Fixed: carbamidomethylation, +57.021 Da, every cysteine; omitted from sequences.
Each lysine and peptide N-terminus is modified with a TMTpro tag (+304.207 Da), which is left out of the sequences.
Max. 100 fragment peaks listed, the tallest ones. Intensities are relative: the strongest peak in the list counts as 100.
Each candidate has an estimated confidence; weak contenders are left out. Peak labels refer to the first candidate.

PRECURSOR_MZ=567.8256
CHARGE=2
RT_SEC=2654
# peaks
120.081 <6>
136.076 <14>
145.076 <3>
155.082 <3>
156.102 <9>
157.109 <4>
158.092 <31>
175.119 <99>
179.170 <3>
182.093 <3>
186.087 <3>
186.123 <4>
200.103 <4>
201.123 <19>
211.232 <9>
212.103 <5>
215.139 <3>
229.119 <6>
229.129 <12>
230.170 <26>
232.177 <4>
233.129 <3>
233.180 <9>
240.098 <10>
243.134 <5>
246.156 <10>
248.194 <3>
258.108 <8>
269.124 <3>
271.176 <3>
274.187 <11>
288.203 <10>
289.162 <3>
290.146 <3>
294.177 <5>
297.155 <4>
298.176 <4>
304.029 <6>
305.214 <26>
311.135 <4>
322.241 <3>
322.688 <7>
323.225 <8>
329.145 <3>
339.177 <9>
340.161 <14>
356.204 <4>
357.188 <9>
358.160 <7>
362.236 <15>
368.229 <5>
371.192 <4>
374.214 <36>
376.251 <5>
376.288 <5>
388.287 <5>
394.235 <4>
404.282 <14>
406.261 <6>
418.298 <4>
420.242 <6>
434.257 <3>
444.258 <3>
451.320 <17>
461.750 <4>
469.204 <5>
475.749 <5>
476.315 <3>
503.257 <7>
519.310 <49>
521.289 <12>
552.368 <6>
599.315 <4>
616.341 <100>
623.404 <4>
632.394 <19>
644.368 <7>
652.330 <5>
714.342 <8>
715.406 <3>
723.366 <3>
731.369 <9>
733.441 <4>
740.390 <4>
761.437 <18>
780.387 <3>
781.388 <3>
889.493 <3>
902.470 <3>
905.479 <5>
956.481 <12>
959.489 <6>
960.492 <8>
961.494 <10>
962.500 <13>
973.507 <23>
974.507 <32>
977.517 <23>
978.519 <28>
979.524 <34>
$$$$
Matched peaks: {"616.341": "y5", "175.119": "y1", "519.310": "b2", "374.214": "y3", "158.092": "y1-NH3", "305.214": "cleaved tag", "632.394": "b3", "201.123": "int. DI-CO", "761.437": "b4", "404.282": "b1", "229.129": "y2-NH3", "240.098": "int. EQ-H2O", "246.156": "y2", "731.369": "y6", "357.188": "y3-NH3", "258.108": "int. EQ", "714.342": "y6-NH3", "503.257": "y4", "358.160": "int. DIE", "229.119": "int. DI", "243.134": "int. IE", "376.288": "a1", "200.103": "int. QA", "371.192": "int. IEQ", "356.204": "y3-H2O", "599.315": "y5-NH3", "733.441": "a4", "157.109": "y1-H2O", "311.135": "int. EQA-H2O", "329.145": "int. EQA", "889.493": "b5", "215.139": "int. IE-CO"}
Proposed sequence: VDIEQAR (confidence 99%)
Modified residues: only the fixed ones
Elemental formula: C42[13C]7H84N12[15N]2O16
Precursor mass error: +0.1 ppm
Explained intensity: 50%
Cleavages seen: 6 of 6
Precursor neutral mass: 1133.637 Da
Order not shown by the fragments: none

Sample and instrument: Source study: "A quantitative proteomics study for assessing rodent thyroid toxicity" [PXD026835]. The sample under study is from Rattus norvegicus. The sample: strain: Wistar (RjHan:WI), male; material: liver; fraction: 2. enzyme=trypsin. Note that the data were acquired on Q Exactive HF with HCD fragmentation.